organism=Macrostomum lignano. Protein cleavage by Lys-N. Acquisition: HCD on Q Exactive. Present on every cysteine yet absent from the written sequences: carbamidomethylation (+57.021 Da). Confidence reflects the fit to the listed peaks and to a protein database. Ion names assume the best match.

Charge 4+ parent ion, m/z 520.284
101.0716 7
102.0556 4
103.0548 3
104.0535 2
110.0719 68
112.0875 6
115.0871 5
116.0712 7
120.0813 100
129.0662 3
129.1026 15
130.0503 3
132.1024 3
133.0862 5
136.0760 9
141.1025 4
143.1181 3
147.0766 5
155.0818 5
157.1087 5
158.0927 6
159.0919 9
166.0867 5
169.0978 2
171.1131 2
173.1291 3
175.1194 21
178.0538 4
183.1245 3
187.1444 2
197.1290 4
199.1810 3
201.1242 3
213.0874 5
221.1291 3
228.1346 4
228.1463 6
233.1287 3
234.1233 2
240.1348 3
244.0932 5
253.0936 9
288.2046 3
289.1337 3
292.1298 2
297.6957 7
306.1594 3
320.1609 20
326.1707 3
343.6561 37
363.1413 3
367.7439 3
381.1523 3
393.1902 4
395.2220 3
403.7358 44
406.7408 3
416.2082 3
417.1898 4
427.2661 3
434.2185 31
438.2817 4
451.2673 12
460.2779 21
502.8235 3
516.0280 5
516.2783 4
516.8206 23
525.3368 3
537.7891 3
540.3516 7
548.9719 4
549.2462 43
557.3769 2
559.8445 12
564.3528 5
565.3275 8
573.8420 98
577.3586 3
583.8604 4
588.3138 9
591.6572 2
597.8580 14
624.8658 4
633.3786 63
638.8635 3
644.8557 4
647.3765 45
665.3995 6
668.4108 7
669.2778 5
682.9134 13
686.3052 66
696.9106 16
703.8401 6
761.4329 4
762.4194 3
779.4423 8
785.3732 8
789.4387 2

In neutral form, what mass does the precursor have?
Computed: 2077.107 Da. Method: (m/z − 1.00728) × 4.

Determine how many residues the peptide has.
A total of 17 residues.

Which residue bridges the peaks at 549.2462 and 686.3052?
A difference of 137.0590 is observed; it matches histidine (H), residue mass 137.0589.

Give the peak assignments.
mz,ion
101.0716,immonium Q
104.0535,immonium M
110.0719,immonium H
112.0875,immonium R-17
120.0813,immonium F
141.1025,internal AP-28
157.1087,y1-18
158.0927,y1-17
169.0978,internal AP
175.1194,y1
213.0874,internal PD
228.1346,internal LN
228.1463,b2
244.0932,internal DQ
253.0936,internal HD
289.1337,y2-17
297.6957,b5^2
306.1594,y2
326.1707,internal PDI
343.6561,y5^2
381.1523,internal HDQ
393.1902,y6^2
395.2220,b7-17^2
403.7358,b7^2
416.2082,y3-18
417.1898,y3-17
434.2185,y3
438.2817,b4
460.2779,b8^2
516.0280,p-17^4
516.2783,p-17^4 isotope
516.8206,b9^2
548.9719,b14^3
549.2462,y4
565.3275,b10-17^2
573.8420,b10^2
577.3586,b5-17
591.6572,b15^3
638.8635,b11-17^2
647.3765,b11^2
669.2778,y5-17
686.3052,y5
696.9106,b12^2
785.3732,y6
789.4387,b7-17

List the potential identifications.
RAPIRPDILNFVHDQMR (confidence 99%)

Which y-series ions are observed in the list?
y1, y2, y3, y4, y5 and y6.

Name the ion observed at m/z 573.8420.
The peak at m/z 573.8420 is assigned to b10^2, which represents the first 10 residues (RAPIRPDILN), charge 2+.